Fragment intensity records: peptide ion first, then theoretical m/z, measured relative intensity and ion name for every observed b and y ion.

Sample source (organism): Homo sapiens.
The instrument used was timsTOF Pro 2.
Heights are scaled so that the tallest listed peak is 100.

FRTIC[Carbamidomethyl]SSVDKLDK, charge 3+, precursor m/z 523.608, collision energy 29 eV
(262.14,54) [y2]|(304.18,34) [b2]|(359.21,51) [y6^2]|(375.22,58) [y3]
(402.73,49) [y7^2]|(405.22,46) [b3]|(503.32,25) [y4]|(518.31,70) [b4]
(526.26,52) [y9^2]|(533.75,55) [b9^2]|(582.80,69) [y10^2]|(618.35,75) [y5]
(633.32,55) [y11^2]|(654.34,57) [b11^2]|(678.34,30) [b5]|(711.37,33) [y12^2]
(711.86,43) [b12^2]|(717.41,37) [y6]|(765.37,62) [b6]|(804.45,84) [y7]
(852.40,100) [b7]|(891.48,36) [y8]|(951.47,42) [b8]|(1066.50,9) [b9]

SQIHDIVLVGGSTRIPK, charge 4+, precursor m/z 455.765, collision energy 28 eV
(216.10,6) [b2]|(244.17,14) [y2]|(291.14,7) [b5^2]|(329.18,5) [b3]
(347.68,3) [b6^2]|(351.22,6) [y6^2]|(357.25,7) [y3]|(379.73,13) [y7^2]
(408.24,32) [y8^2]|(457.77,20) [y9^2]|(466.24,12) [b4]|(513.35,2) [y4]
(514.32,7) [y10^2]|(563.85,7) [y11^2]|(581.27,58) [b5]|(614.40,18) [y5]
(654.35,2) [b13^2]|(677.91,8) [y13^2]|(694.35,35) [b6]|(701.43,12) [y6]
(758.45,27) [y7]|(793.42,20) [b7]|(815.47,100) [y8]|(906.50,7) [b8]
(914.54,22) [y9]|(1027.63,3) [y10]|(1126.69,3) [y11]|(1239.78,3) [y12]

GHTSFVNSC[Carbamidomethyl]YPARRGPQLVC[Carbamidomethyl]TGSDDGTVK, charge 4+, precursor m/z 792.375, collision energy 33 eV
(404.25,72) [y4]|(519.28,43) [y5]|(530.24,49) [b5]|(629.30,85) [b6]
(778.36,54) [y8]|(830.38,100) [b8]|(958.45,59) [b17^2]|(1089.04,93) [y20^2]

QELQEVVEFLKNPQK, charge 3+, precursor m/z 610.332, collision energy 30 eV
(275.17,41) [y2]|(364.23,47) [y6^2]|(371.19,36) [b3]|(372.22,34) [y3]
(437.76,45) [y7^2]|(486.27,48) [y4]|(499.25,51) [b4]|(502.28,56) [y8^2]
(551.82,42) [y9^2]|(601.35,52) [y10^2]|(614.36,39) [y5]|(628.29,30) [b5]
(665.87,100) [y11^2]|(672.36,34) [b11^2]|(727.36,17) [b6]|(727.45,33) [y6]
(729.90,67) [y12^2]|(777.91,31) [b13^2]|(786.44,52) [y13^2]|(826.43,28) [b7]
(841.94,41) [b14^2]|(850.96,42) [y14^2]|(874.51,33) [y7]|(955.47,20) [b8]
(1003.56,35) [y8]|(1102.54,32) [b9]|(1102.63,4) [y9]|(1201.69,18) [y10]
(1330.74,10) [y11]

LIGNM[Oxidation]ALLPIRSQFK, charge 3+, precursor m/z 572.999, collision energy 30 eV
(284.20,25) [b3]|(438.26,58) [y7^2]|(494.80,39) [y8^2]|(545.28,47) [b5]
(551.34,46) [y9^2]|(586.86,62) [y10^2]|(616.31,24) [b6]|(660.38,55) [y11^2]
(717.40,49) [y12^2]|(729.40,49) [b7]|(745.91,100) [y13^2]|(778.46,49) [y6]
(802.45,57) [y14^2]|(875.51,84) [y7]|(988.59,22) [y8]|(1101.68,26) [y9]
(1433.79,5) [y12]